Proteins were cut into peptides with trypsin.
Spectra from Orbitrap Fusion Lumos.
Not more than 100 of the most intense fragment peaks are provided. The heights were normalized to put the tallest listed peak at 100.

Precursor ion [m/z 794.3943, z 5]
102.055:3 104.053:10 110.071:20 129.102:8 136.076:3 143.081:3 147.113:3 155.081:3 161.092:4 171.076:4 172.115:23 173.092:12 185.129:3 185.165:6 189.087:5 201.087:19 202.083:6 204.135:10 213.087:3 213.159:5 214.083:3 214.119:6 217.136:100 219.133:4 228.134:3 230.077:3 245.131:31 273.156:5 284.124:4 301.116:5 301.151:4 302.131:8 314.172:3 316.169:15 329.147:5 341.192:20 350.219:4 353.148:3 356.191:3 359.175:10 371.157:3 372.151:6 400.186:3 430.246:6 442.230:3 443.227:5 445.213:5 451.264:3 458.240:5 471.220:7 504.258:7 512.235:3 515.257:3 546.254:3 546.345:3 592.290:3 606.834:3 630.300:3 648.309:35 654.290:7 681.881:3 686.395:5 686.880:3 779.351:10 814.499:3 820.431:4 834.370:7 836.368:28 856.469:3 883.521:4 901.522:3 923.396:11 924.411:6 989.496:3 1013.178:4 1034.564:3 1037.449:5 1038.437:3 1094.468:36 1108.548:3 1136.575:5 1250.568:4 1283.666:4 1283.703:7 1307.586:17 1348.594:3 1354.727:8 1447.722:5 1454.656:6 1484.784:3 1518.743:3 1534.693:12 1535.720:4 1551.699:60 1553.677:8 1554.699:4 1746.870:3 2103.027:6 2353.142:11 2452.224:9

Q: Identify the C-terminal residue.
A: Lysine (K).

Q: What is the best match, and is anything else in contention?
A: MIAETSSGGVAANDVIVHITLHSLPFGGVGNSGMGSYHGK
Confidence: 99%

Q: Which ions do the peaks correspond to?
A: 147.113 = y1 | 204.135 = y2 | 341.192 = y3 | 504.258 = y4 | 648.309 = y6 | 779.351 = y7 | 836.368 = y8 | 923.396 = y9 | 1037.449 = y10 | 1094.468 = y11 | 1250.568 = y13 | 1307.586 = y14 | 654.290 = y14²⁺ | 1454.656 = y15 | 1551.699 = y16 | 630.300 = y19³⁺ | 2103.027 = y21 | 1108.548 = y22²⁺ | 2353.142 = y23 | 2452.224 = y24 | 245.131 = b2 | 316.169 = b3 | 445.213 = b4 | 546.254 = b5 | 834.370 = b9 | 129.102 = y1-H2O | 1534.693 = y16-NH3 | 217.136 = a2 | 143.081 = internal-AA | 161.092 = internal-TS-CO | 171.076 = internal-TS-H2O | 173.092 = internal-AE-CO | 185.129 = internal-IA | 185.165 = internal-VI-CO | 189.087 = internal-TS | 201.087 = internal-AE | 202.083 = internal-NS | 213.159 = internal-VI | 214.119 = internal-GGV | 228.134 = internal-GVA | 230.077 = internal-ND | 301.116 = internal-AND | 301.151 = internal-SGGV | 314.172 = internal-IAE | 329.147 = internal-NDV | 350.219 = internal-IVH | 356.191 = internal-VAAN | 372.151 = internal-AAND | 442.230 = internal-NDVI | 451.264 = internal-VHIT | 458.240 = internal-PFGGV | 102.055 = immonium E | 104.053 = immonium M | 110.071 = immonium H | 136.076 = immonium Y

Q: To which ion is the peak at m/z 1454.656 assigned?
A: mz=1454.656; ion=y15; description=the last 15 residues (FGGVGNSGMGSYHGK), charge 1+

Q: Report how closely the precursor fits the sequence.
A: The mass error is -0.1 ppm, as the calculated m/z is 794.3944.